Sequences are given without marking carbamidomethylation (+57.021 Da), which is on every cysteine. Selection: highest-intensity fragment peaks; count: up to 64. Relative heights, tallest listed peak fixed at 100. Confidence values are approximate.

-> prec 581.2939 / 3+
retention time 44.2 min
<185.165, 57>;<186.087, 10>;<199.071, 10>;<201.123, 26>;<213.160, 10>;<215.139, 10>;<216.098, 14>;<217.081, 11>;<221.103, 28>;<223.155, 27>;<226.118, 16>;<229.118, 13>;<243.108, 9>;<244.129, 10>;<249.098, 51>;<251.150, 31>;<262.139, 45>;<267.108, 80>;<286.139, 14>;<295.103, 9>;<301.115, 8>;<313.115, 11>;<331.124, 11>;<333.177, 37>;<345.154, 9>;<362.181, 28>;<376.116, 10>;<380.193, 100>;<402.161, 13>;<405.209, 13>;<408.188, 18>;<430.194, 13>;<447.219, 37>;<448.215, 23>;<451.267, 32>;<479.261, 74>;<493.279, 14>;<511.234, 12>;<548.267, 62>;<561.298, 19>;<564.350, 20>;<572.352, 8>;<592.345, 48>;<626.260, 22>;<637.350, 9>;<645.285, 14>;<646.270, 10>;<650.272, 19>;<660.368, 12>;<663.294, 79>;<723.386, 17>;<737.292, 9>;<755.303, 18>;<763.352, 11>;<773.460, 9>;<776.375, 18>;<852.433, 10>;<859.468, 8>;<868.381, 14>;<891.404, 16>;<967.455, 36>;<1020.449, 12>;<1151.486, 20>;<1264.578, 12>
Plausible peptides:
- LHCFVEPGTELNAVR (confidence 60%)
Peak annotations:
572.352 y(5)+
859.468 y(8)+
251.150 b(2)+
223.155 a(2)+

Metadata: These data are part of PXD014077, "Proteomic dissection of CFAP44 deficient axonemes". Taxonomy: Leishmania mexicana MHOM/GT/2001/U1103. Recorded for this sample: strain: MHOM/GT/2001/U1103 Cas9 T7; material: flagellar skeletons (axonemes) of promastigotes; genotype: parental (Cas9 T7); extract: detergent- and salt-insoluble flagellar skeleton fraction. Protein cleavage by trypsin. The fragmentation method was HCD, and the measurements were made on Q Exactive.